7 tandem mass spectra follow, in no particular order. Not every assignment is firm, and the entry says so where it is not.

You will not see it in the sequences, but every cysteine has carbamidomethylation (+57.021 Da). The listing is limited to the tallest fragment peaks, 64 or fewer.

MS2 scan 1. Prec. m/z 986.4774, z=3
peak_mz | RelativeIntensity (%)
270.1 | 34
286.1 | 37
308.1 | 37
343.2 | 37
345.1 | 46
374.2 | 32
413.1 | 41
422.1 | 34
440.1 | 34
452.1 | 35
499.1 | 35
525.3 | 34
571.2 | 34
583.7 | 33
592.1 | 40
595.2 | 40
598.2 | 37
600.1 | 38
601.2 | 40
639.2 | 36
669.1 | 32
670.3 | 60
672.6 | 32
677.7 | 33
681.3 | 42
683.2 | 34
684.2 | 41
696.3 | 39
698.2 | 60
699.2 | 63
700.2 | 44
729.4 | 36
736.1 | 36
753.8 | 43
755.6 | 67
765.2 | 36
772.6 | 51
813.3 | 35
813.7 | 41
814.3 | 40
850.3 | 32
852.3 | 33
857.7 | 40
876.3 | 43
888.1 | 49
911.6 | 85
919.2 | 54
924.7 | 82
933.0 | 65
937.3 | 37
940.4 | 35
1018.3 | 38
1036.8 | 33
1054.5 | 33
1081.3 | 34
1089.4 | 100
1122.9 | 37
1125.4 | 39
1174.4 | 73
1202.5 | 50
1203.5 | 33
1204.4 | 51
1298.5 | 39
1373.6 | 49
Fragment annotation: -
Leading candidate: no peptide assigned

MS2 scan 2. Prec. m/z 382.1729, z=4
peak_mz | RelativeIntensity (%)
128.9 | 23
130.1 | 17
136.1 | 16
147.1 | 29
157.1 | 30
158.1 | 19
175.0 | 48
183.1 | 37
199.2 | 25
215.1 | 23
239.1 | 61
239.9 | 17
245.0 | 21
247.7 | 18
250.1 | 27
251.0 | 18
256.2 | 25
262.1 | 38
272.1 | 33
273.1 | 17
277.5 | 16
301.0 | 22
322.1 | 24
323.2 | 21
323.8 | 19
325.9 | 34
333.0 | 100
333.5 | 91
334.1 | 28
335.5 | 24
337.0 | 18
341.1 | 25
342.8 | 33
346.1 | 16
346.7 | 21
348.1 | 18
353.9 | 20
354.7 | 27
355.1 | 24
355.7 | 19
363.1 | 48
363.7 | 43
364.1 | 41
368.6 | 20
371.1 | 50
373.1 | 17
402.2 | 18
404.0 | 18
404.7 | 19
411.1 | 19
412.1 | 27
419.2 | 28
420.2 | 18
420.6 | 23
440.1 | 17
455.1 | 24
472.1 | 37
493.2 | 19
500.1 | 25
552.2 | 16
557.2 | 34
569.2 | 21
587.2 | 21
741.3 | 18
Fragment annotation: -
Leading candidate: no reliable match

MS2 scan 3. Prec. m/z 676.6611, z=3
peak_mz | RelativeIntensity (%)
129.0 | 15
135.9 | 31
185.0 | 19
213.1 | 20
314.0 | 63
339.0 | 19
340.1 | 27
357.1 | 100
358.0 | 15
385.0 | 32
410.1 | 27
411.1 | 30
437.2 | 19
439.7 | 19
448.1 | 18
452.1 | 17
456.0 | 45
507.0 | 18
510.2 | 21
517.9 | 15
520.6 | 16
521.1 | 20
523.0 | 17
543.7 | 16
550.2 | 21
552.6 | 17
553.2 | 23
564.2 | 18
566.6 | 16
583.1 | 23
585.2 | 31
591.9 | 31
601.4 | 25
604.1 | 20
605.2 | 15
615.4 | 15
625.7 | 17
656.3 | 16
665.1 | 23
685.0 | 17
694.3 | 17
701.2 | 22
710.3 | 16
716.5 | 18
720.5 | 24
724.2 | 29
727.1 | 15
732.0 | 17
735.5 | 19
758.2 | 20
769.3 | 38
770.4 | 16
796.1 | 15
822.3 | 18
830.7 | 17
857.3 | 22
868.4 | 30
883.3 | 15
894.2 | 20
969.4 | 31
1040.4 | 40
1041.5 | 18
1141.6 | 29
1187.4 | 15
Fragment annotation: -
Leading candidate: unknown

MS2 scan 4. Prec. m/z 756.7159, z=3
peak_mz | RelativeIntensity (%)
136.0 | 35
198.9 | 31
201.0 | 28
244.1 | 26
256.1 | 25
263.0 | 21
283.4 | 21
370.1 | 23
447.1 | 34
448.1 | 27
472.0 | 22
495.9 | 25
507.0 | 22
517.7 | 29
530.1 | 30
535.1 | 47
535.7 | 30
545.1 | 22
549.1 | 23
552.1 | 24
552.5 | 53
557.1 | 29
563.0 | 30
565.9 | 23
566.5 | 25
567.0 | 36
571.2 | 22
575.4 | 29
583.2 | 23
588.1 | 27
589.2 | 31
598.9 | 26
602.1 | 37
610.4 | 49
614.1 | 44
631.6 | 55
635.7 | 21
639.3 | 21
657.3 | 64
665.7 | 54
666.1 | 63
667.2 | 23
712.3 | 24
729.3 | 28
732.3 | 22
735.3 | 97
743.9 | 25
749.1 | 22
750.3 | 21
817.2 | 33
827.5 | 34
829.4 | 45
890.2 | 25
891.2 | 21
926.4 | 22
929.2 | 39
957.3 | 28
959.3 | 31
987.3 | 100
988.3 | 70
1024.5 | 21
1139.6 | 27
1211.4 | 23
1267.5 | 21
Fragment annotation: -
Leading candidate: unassigned

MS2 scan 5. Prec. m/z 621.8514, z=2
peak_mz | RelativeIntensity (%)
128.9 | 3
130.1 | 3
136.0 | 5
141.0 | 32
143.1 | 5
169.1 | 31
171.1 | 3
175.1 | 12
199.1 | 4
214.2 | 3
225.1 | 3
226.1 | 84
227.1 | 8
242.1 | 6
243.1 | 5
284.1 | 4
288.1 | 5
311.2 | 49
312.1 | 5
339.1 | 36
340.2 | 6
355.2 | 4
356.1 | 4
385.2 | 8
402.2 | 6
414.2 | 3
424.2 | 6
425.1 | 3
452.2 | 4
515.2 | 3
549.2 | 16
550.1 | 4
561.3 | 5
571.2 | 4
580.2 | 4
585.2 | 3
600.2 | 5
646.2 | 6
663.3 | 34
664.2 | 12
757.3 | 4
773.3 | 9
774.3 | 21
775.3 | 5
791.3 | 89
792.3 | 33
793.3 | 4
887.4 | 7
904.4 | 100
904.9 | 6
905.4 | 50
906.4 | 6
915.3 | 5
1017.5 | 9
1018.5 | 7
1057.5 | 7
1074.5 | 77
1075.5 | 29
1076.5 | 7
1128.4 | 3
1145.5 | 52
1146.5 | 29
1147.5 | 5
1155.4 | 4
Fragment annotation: -
Leading candidate: unassigned

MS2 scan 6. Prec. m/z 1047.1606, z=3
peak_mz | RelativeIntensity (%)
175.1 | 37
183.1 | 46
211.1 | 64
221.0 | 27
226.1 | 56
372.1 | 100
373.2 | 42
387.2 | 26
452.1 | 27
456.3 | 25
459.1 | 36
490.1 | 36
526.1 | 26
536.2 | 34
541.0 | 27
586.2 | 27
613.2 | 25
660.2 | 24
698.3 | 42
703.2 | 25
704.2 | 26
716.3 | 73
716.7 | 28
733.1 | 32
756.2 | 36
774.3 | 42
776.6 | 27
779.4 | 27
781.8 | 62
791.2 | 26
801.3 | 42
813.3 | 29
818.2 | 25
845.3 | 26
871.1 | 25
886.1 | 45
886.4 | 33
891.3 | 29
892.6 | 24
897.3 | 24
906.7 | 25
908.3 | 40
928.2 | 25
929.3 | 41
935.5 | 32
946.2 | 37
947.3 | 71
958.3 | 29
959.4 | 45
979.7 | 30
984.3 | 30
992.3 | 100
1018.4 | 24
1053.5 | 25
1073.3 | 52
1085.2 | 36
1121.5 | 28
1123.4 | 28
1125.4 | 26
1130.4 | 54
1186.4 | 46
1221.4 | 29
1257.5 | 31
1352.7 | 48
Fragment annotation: -
Leading candidate: no reliable match

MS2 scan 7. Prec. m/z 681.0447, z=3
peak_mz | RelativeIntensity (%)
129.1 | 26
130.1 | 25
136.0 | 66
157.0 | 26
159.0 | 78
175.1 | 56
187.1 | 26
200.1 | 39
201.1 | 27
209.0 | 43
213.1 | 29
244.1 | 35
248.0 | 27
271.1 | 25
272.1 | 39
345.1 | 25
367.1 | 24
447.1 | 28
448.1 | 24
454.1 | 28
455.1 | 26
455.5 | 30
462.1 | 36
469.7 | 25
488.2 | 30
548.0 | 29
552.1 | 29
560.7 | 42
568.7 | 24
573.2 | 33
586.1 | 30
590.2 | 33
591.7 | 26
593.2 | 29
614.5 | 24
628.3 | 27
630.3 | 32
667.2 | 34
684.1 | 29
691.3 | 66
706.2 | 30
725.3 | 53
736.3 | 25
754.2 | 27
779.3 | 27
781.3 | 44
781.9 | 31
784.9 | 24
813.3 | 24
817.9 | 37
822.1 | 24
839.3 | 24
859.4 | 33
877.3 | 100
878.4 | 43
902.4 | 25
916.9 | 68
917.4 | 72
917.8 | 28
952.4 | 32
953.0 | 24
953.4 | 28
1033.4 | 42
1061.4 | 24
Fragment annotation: 175.1 = y1, 628.3 = y5, 725.3 = y12^2+, 781.3 = y13^2+, 917.4 = y16^2+, 952.4 = y17^2+, 209.0 = b2, 593.2 = b6, 157.0 = y1-H2O, 136.0 = Imm-Y
Leading candidate: HASLALETYVQVTSPIRR (75%) or another sequence or form (25%)

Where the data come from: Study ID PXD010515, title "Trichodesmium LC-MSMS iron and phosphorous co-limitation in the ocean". Species: Trichodesmium erythraeum IMS101. The sample: strain: IMS101. Proteins were proteolysed with trypsin. Data acquired on Orbitrap Fusion. The fragment scans are low resolution (about ±0.5 m/z).